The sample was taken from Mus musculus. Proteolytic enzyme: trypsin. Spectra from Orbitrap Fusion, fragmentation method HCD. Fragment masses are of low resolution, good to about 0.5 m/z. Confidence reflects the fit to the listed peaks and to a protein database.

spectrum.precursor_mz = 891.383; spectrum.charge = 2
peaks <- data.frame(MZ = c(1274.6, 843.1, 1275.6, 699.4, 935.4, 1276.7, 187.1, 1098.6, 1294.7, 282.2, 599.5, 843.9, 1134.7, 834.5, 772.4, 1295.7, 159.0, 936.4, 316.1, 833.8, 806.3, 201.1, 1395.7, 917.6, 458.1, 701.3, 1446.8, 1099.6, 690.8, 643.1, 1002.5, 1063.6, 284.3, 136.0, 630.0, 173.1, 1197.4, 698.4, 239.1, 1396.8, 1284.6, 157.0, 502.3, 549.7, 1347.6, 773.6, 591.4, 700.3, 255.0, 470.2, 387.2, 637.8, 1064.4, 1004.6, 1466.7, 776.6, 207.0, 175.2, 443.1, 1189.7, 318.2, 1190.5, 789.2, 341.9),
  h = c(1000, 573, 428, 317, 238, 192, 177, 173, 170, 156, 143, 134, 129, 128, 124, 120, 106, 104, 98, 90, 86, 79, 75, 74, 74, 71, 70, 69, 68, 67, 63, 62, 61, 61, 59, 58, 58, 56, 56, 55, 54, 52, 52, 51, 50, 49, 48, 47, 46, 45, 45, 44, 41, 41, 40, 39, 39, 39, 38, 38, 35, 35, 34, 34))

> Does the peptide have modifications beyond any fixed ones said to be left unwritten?
No modification to report.

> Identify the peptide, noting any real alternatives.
{"GEEATGCAQESQRVETS": "99%"}

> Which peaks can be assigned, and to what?
159.0 a2; 187.1 b2; 207.0 y2; 316.1 b3; 318.2 y3-H2O; 387.2 b4; 470.2 b5-H2O; 591.4 y5; 698.4 y13++; 806.3 y7; 935.4 y8; 936.4 y8 M+1; 1134.7 y10; 1294.7 y12; 1295.7 y12 M+1; 1347.6 b13; 1395.7 y13; 1396.8 y13 M+1; 1446.8 b14; 1466.7 y14

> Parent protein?
CaM kinase-like vesicle-associated protein (Camkv, Q3UHL1), residues 496 to 512.

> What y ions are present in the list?
y2, y5, y7, y8, y10, y12, y13 and y14.

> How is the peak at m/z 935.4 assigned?
Peak m/z 935.4 -> y8: the last 8 residues (ESQRVETS), charge 1+.